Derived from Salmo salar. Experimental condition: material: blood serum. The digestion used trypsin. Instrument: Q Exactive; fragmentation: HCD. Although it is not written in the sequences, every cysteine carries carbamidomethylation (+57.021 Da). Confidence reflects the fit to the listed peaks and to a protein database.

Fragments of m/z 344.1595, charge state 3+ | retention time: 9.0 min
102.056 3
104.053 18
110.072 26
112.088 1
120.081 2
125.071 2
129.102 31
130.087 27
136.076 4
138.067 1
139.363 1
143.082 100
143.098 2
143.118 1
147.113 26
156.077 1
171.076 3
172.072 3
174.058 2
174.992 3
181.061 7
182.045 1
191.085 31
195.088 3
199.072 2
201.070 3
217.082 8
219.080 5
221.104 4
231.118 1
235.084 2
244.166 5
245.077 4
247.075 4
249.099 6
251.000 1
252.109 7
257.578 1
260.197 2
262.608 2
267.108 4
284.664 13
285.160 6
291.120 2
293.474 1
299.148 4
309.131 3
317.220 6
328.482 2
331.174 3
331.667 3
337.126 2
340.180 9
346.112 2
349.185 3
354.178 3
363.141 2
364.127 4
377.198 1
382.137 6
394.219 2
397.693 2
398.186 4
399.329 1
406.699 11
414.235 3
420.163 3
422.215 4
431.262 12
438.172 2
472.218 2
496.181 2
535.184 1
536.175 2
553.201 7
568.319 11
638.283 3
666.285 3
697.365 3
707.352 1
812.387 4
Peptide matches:
#1 SMDEHNGLK	confident
Chemical formula: C41H67N13O16S | Precursor error: +1.7 ppm | Matched intensity: 60% | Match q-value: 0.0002 | Organism: Salmo salar | Order not fixed by the main ion series: none
Annotated peaks: imm(E) = 102.056; imm(M) = 104.053; imm(H) = 110.072; y1-H2O = 129.102; y1-NH3 = 130.087; y1 = 147.113; internal NG = 172.072; a2 = 191.085; b2-H2O = 201.070; internal DE-CO = 217.082; b2 = 219.080; internal DE = 245.077; internal MD = 247.075; internal EH-H2O = 249.099; internal HN = 252.109; y2 = 260.197; internal EH = 267.108; y5 2+ = 284.664; internal HNG = 309.131; y3 = 317.220; y6-H2O 2+ = 340.180; y6 2+ = 349.185; internal DEH-H2O = 364.127; internal DEH = 382.137; y7-H2O 2+ = 397.693; y7-NH3 2+ = 398.186; y7 2+ = 406.699; y4-NH3 = 414.235; internal HNGL = 422.215; y4 = 431.262; internal EHNG = 438.172; y8 2+ = 472.218; internal DEHN = 496.181; y5 = 568.319; y6 = 697.365; y7 = 812.387